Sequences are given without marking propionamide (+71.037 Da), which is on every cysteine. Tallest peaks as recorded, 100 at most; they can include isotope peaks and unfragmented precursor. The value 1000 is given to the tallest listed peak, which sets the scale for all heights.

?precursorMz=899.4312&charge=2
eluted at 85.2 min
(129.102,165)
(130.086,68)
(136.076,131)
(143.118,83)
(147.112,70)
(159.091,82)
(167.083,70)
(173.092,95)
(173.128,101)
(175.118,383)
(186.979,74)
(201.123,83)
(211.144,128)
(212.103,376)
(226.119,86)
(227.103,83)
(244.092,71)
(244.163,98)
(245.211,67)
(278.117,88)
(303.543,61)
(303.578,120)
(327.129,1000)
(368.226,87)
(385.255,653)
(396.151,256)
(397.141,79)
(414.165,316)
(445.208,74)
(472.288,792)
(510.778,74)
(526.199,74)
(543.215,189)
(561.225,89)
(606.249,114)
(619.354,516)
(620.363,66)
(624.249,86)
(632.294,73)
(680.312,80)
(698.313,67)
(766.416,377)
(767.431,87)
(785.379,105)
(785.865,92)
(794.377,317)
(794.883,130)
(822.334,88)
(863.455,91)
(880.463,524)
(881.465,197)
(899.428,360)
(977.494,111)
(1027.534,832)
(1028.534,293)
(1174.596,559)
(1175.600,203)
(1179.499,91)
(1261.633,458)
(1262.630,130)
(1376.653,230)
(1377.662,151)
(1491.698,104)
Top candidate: (-17.03)-QVPNDSFFNFFSPLR
How sure: confident
Calculated mass: 1796.8522 Da
Share of listed intensity explained: 73%
Backbone bonds with an ion: 11 of 14
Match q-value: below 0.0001
Source protein: Nucleosome assembly protein 1-like 4 (NAP1L4, Q2TA40)
Protein positions: 283-297
Protein's organism: Bos taurus
Measured neutral mass: 1796.848 Da
Order not shown by the fragments: Q1-V2, P3-N4, P13-L14
Fragment ions: 327.129 = internal PND | 1027.534 = y8 | 472.288 = y4 | 385.255 = y3 | 1174.596 = y9 | 880.463 = y7 | 619.354 = y5 | 1261.633 = y10 | 175.118 = y1 | 766.416 = y6 | 212.103 = internal PN | 899.428 = precursor++ | 794.377 = y13++ | 1028.534 = y8 M+1 | 1376.653 = y11 | 1175.600 = y9 M+1 | 881.465 = y7 M+1 | 1377.662 = y11 M+1 | 794.883 = y13++ M+1 | 1262.630 = y10 M+1 | 211.144 = internal PL | 606.249 = b6-H2O | 785.379 = y13-H2O++ | 785.865 = y13-NH3++ | 1179.499 = b10 | 561.225 = internal PNDSF | 368.226 = y3-NH3 | 624.249 = b6 | 680.312 = y11-NH3++

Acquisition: The analysed material came from Bos taurus. Sample details: strain: German Holstein; material: kidney cortex and medulla; medium: total mixed ration, 15% crude protein. The protease here was trypsin. Instrument of acquisition: Q Exactive HF.